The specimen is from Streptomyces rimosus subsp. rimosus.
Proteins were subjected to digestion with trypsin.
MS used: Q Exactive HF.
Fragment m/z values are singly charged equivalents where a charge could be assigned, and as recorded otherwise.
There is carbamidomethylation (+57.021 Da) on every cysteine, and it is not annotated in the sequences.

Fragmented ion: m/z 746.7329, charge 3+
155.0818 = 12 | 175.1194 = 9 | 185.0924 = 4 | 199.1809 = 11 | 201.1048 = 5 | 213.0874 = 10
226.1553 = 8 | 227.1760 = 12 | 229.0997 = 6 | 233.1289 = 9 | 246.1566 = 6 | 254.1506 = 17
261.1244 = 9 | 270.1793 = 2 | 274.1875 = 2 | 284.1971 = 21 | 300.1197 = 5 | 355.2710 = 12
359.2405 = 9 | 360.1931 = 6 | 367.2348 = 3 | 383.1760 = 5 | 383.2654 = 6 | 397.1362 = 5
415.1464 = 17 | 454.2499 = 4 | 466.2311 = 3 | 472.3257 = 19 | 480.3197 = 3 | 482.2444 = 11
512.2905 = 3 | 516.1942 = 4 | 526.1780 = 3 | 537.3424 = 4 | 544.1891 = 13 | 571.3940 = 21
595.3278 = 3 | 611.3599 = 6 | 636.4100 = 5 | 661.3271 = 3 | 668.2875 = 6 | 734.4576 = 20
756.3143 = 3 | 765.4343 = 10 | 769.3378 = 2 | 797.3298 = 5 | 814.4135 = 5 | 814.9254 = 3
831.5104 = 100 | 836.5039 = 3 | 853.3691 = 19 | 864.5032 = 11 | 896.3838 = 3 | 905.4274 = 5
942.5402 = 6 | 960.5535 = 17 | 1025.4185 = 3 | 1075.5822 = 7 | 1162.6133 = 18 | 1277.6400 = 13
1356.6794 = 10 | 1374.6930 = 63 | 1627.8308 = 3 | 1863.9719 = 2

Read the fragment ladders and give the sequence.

The precursor's neutral mass is 2237.177 Da, given m/z 746.7329 and charge 3+.

y ladder, read from the C-terminal end, beginning with water plus a proton (19.018):
y1 175.1194: +156.1016 = R
y2 246.1566: +71.0372 = A
y3 359.2405: +113.0839 = L/I
y4 472.3257: +113.0852 = L/I
y5 571.3940: +99.0683 = V
y6 734.4576: +163.0636 = Y
y7 831.5104: +97.0528 = P
y8 960.5535: +129.0431 = E
y9 1075.5822: +115.0287 = D
y10 1162.6133: +87.0311 = S
y11 1277.6400: +115.0267 = D
y12 1374.6930: +97.0530 = P
y 1627.8308: +253.1378 = perhaps P + R (order unknown)
The gap from the last y ion to the whole peptide (MH+) is 610.35, which corresponds to an unresolved gap

b ladder as read from the N-terminus, with a proton (1.007) as the base:
b2 227.1760: +226.1687 = a mass that would fit L/I + L/I
b3 284.1971: +57.0211 = G
b4 383.2654: +99.0683 = V
b5 480.3197: +97.0543 = P
b6 611.3599: +131.0402 = M
b8 765.4343: +154.0744 = perhaps G + P (order unknown)
b9 864.5032: +99.0689 = V

Result: [gap 226.1687]GVPM[gap 154.0744]VPDSDEPYVLLAR, incomplete where a mass is shown. Read L as L or I.

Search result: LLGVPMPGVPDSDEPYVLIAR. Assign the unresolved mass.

LL accounts for the 226.1687 gap (calc. 226.168).
PG accounts for the 154.0744 gap (calc. 154.074).
The whole peptide comes to 2237.177 Da, against 2237.177 measured.

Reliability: confident
Annotated peaks:
m/z 175.1194: y1
m/z 246.1566: y2
m/z 359.2405: y3
m/z 472.3257: y4
m/z 571.3940: y5
m/z 734.4576: y6
m/z 831.5104: y7
m/z 960.5535: y8
m/z 1075.5822: y9
m/z 1162.6133: y10
m/z 1277.6400: y11
m/z 1374.6930: y12
m/z 1627.8308: y15
m/z 227.1760: b2
m/z 284.1971: b3
m/z 383.2654: b4
m/z 480.3197: b5
m/z 611.3599: b6
m/z 765.4343: b8
m/z 864.5032: b9
m/z 942.5402: y8-H2O
m/z 1356.6794: y12-H2O
m/z 199.1809: a2
m/z 355.2710: a4
m/z 836.5039: a9
m/z 155.0818: int PG
m/z 185.0924: int PD-CO
m/z 201.1048: int PM-CO
m/z 213.0874: int PD
m/z 229.0997: int PM
m/z 233.1289: int PY-CO
m/z 254.1506: int GVP
m/z 261.1244: int PY
m/z 270.1793: int LGV
m/z 300.1197: int PDS
m/z 360.1931: int PYV
m/z 367.2348: int LGVP
m/z 383.1760: int PMPG
m/z 415.1464: int PDSD
m/z 466.2311: int PGVPD
m/z 482.2444: int PMPGV
m/z 544.1891: int PDSDE